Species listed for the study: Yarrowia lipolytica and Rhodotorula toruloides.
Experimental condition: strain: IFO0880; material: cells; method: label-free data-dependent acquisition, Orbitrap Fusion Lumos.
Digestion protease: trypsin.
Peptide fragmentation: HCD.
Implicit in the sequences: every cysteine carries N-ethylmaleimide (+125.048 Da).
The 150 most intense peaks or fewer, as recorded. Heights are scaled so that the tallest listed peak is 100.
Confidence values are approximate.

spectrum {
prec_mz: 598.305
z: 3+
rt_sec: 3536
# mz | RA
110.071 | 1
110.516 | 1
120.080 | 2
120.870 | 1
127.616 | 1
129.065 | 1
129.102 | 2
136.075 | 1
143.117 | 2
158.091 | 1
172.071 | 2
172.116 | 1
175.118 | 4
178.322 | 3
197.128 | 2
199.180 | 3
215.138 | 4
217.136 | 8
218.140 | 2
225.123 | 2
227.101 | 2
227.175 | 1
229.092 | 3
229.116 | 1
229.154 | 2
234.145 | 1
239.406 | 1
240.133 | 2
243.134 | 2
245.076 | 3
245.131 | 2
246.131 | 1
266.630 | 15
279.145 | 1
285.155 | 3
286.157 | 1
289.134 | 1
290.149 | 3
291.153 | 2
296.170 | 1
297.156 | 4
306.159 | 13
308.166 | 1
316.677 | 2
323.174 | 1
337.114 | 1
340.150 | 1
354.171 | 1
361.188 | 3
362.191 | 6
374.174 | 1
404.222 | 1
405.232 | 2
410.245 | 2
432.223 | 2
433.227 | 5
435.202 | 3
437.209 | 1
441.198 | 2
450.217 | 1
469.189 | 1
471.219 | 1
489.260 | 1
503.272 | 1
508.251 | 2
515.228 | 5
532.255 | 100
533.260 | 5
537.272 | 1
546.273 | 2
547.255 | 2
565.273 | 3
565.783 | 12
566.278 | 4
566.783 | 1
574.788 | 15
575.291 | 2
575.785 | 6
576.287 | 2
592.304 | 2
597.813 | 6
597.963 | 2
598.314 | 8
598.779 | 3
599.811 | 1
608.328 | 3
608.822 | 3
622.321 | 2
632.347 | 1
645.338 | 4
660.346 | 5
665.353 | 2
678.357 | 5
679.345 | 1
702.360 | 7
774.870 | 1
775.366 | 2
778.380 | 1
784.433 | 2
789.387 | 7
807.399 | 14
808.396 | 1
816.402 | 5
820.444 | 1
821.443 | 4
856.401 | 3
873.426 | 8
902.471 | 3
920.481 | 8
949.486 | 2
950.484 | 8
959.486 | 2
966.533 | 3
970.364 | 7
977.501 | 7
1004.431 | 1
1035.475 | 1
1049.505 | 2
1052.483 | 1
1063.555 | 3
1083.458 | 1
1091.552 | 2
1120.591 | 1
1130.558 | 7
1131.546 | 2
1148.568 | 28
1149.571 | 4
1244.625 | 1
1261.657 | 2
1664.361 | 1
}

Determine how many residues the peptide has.
16 residues long.

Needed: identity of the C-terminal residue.
The residue is arginine (R).

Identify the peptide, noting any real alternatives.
{"EIQHGIELGNGIPEMR": "very strong, 99%"}

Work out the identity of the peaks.
532.255: y4, 1148.568: b11, 266.630: y4 2+, 574.788: b11 2+, 807.399: b7, 306.159: y2, 565.783: b11-H2O 2+, 920.481: b8, 873.426: y8, 702.360: y6, 1130.558: b11-H2O, 977.501: b9, 789.387: b7-H2O, 678.357: b6, 660.346: b6-H2O, 533.260: y4 13C, 816.402: y7, 515.228: y4-NH3, 175.118: y1, 215.138: a2, 1149.571: b11 13C, 566.278: b11-NH3 2+, 645.338: y5, 902.471: b8-H2O, 435.202: y3, 285.155: internal LGN, 1063.555: a10, 229.092: internal GNG, 856.401: y8-NH3, 565.273: b5, 172.071: internal GN, 1261.657: b12, 1091.552: b10, 575.291: b11 2+ 13C, 508.251: b4, 1131.546: b11-NH3, 243.134: b2, 959.486: b9-H2O, 622.321: b12-H2O 2+, 225.123: b2-H2O, 227.101: internal PE, 546.273: b10 2+, 592.304: precursor-H2O 3+, 489.260: b9 2+, 110.071: imm. H, 566.783: b11-NH3 2+ 13C, 537.272: b10-H2O 2+, 289.134: y2-NH3, 1244.625: b12-NH3, 808.396: b7 13C, 158.091: y1-NH3, 323.174: y5 2+, 286.157: internal LGN 13C